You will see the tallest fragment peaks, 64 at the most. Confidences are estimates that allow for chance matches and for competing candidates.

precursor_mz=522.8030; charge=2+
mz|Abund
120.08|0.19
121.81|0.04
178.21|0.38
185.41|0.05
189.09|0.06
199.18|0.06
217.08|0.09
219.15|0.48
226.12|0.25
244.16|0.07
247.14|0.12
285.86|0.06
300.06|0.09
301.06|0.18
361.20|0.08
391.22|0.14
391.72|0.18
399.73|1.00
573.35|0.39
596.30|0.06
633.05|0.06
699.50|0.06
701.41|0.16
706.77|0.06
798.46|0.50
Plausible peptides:
#1 FVPQVLWR: 99%
Calculated monoisotopic mass: 1043.5916 Da
Precursor error: -0.2 ppm
Matched intensity: 69%
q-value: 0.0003
Measured neutral mass: 1043.591 Da
Residues the ladder does not order: F1-V2, V5-L6, W7-R8
Ions assigned:
y2	361.20
y4	573.35
y5	701.41
y6	798.46
y6 2+	399.73
b2	247.14
y6-NH3 2+	391.22
a2	219.15
PQ internal	226.12
F immonium	120.08

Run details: Derived from Mycolicibacterium smegmatis. The protease here was trypsin. The measurements used Orbitrap Fusion Lumos as the mass spectrometer and HCD for fragmentation.